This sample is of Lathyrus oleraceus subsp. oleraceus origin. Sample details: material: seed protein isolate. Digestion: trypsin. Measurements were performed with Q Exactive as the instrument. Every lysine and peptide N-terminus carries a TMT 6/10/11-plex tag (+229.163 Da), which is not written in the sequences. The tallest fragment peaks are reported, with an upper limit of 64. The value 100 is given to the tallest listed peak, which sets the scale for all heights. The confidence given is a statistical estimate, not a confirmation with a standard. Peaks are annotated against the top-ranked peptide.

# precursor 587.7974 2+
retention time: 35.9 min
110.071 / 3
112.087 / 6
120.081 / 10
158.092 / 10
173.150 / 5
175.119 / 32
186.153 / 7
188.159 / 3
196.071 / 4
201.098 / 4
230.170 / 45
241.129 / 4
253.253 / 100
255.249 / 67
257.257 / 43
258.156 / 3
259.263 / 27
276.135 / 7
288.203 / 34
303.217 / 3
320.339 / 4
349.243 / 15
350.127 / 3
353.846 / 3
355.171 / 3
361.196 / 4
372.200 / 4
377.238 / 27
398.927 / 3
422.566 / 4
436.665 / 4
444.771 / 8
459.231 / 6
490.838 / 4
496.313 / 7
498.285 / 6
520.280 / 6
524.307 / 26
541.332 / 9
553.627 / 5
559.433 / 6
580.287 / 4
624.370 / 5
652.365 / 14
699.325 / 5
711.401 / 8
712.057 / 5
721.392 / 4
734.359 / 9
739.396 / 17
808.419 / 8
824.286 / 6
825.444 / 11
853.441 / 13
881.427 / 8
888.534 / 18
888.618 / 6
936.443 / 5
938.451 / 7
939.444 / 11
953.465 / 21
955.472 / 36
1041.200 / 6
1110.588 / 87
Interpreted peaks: 175.119 = y1 +R; 377.238 = b1 +F; 524.307 = b2 +F; 652.365 = b3 +Q; 739.396 = b4 +S; 853.441 = b5 +N; 158.092 = y1-NH3; 258.156 = y2-CH4SO; 372.200 = y3-CH4SO; 459.231 = y4-CH4SO; 734.359 = y6-CH4SO; 721.392 = b4-H2O; 349.243 = a1; 496.313 = a2; 624.370 = a3; 711.401 = a4; 825.444 = a5; 112.087 = R-NH3 immonium; 120.081 = F immonium; 230.170 = intact tag
Call: FFQSNM[Oxidation]R (confidence 0.99)
Calculated mass: 1173.5804 Da; Matched intensity: 31%; Cleavages seen: 6 of 6; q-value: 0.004